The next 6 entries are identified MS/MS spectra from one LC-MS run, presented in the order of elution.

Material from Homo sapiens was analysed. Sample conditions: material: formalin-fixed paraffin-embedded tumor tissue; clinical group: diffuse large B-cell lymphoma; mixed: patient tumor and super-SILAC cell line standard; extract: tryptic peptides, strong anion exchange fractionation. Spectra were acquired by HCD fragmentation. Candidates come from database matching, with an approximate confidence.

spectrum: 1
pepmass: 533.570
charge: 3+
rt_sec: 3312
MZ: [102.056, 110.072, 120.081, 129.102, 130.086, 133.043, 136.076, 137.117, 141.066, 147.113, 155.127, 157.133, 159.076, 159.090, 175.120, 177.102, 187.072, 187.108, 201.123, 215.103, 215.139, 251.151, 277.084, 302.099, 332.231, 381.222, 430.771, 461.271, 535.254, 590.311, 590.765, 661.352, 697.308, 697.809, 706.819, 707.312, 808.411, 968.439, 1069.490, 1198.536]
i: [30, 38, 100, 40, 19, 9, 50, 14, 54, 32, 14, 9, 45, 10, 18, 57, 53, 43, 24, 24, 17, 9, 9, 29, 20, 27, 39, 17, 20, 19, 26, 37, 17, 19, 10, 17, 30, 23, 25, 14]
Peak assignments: y1 +K 147.113, y3 +GK 332.231, y4 +E 461.271, y5 +E 590.311, y6 +A 661.352, y7 +F 808.411, y8 +C[Carbamidomethyl] 968.439, y9 +T 1069.490, y9^2 535.254, y10 +E 1198.536, y1-H2O 129.102, y1-NH3 130.086, y10-H2O^2 590.765, imm(E) 102.056, imm(F) 120.081, imm(C(cam)) 133.043
First choice: [Acetyl]-DDKETC[Carbamidomethyl]FAEEGKK [confident]
Neutral mass: 1597.688 Da

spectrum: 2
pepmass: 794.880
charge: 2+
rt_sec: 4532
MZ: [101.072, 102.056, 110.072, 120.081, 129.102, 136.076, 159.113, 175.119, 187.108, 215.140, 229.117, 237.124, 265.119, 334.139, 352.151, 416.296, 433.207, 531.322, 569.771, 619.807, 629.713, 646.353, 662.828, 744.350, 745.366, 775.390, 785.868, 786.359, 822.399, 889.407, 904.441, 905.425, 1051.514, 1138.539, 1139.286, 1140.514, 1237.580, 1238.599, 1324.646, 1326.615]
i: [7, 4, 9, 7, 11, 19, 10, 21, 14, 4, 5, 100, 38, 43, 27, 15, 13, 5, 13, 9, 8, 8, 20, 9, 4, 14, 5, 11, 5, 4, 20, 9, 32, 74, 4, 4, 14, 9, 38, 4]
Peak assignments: y1 +R 175.119, y3 +KI 416.296, y4 +D 531.322, y5 +D 646.353, y6 +E 775.390, y7 +E 904.441, y8 +F 1051.514, y9 +S 1138.539, y9^2 569.771, y11 +SV 1324.646, y11^2 662.828, y12^2 +Y 744.350, b2 +TY 265.119, b3 +S 352.151, b3-H2O 334.139, b4-H2O 433.207, a2 237.124, p-H2O^2 785.868, p-NH3^2 786.359, int(SV-CO) 159.113, int(SV) 187.108, imm(E) 102.056, imm(F) 120.081, imm(Y) 136.076
First choice: TYSVSFEEDDKIR [confident]
Neutral mass: 1587.745 Da

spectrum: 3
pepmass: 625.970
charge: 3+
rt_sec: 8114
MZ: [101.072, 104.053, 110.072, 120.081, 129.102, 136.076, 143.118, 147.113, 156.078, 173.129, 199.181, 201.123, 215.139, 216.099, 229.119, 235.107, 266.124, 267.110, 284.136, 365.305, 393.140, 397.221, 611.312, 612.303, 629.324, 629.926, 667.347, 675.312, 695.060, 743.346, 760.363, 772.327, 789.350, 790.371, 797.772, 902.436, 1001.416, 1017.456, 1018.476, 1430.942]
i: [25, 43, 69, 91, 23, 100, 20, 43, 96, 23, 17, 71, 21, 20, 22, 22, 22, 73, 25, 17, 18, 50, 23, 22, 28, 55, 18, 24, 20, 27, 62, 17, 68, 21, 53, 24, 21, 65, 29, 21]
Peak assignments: y1 +H 156.078, y2 +Q 284.136, y3 +L 397.221, y5 +DY 675.312, y6 +N 789.350, y7 +L 902.436, y8 +D 1017.456, b2 +VT 201.123, b6 629.324, b7 +M 760.363, y2-H2O 266.124, y2-NH3 267.110, y6-NH3 772.327, b6-H2O 611.312, b6-NH3 612.303, b7-NH3 743.346, a2 173.129, int(NT) 216.099, int(DL) 229.119, int(NDY) 393.140, imm(Q) 101.072, imm(M) 104.053, imm(H) 110.072, imm(Y) 136.076
First choice: VTVNTNMVDLNDYLQH [confident]
Neutral mass: 1874.888 Da

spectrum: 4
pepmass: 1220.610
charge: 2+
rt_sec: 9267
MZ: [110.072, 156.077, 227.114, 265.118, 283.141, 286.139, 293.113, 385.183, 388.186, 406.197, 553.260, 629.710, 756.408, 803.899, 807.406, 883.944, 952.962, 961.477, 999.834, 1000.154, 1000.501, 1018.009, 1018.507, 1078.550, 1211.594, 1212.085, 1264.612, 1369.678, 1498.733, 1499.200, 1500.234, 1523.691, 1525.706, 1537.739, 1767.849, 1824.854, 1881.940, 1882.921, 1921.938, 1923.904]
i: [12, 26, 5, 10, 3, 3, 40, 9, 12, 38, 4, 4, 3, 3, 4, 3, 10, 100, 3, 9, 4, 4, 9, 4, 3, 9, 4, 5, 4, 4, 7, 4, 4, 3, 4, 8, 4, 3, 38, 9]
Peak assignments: y1 +H 156.077, y2 +A 227.114, y4 +SA 385.183, y12 1369.678, y17 1921.938, y17^2 961.477, y18^2 +L 1018.009, b2 +EY 293.113, b3 +L 406.197, y17-NH3^2 952.962, b3-H2O 388.186, a2 265.118, int(PPETQ) 553.260, imm(H) 110.072
First choice: EYLLPPETQPLHEVVYFSAAH [probable]
Neutral mass: 2439.205 Da

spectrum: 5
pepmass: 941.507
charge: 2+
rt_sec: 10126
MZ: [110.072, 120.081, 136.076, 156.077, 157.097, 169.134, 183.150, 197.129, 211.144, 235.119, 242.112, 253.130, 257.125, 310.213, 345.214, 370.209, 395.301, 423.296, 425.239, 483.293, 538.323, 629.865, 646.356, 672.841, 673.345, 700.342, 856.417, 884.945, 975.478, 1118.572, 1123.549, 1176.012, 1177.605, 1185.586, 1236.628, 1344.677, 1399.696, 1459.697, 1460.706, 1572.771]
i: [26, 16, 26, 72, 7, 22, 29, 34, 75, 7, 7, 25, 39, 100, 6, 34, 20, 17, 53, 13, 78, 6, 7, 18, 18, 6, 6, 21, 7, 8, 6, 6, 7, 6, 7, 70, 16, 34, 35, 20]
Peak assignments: y1 +H 156.077, y2 +T 257.125, y3 +L 370.209, y4 +I 483.293, y5 +Y 646.356, y10 1118.572, y12 +PE 1344.677, y12^2 672.841, y13 +D 1459.697, y14 +I 1572.771, y16^2 +PV 884.945, b2 +LP 211.144, b3 +V 310.213, b4 +I 423.296, b5 +D 538.323, b11 1123.549, b12 +L 1236.628, b13 +Y 1399.696, a2 183.150, a4 395.301, int(PV-CO) 169.134, int(PV) 197.129, int(PVID) 425.239, imm(H) 110.072, imm(Y) 136.076, y12^2 M+1 673.345, y13 M+1 1460.706
First choice: LPVIDPESGNTLYILTH [confident]
Neutral mass: 1880.999 Da

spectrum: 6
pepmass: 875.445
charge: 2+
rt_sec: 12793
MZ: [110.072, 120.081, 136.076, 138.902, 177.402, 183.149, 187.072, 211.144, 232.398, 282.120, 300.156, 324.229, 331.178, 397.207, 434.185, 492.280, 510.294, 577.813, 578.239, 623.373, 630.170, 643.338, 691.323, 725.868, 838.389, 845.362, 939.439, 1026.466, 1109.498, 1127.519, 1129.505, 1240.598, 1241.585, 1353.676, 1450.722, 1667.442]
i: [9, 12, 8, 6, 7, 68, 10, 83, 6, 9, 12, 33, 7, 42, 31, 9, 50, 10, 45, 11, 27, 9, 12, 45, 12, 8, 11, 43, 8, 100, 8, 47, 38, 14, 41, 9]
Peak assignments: y3 +HMF 434.185, y5 +GS 578.239, y6 +L 691.323, y7 +F 838.389, y8 +T 939.439, y9 +S 1026.466, y10 +T 1127.519, y11 +L 1240.598, y12 +L 1353.676, y13 +P 1450.722, y13^2 725.868, b2 +AD 187.072, b3 +L 300.156, b4 +P 397.207, b5 +L 510.294, b6 +L 623.373, y10-H2O 1109.498, b5-H2O 492.280, int(LP-CO) 183.149, int(LP) 211.144, int(GSH) 282.120, int(LPL) 324.229, imm(H) 110.072, imm(F) 120.081
First choice: ADLPLLTSTFLGSHMF [confident]
Neutral mass: 1748.875 Da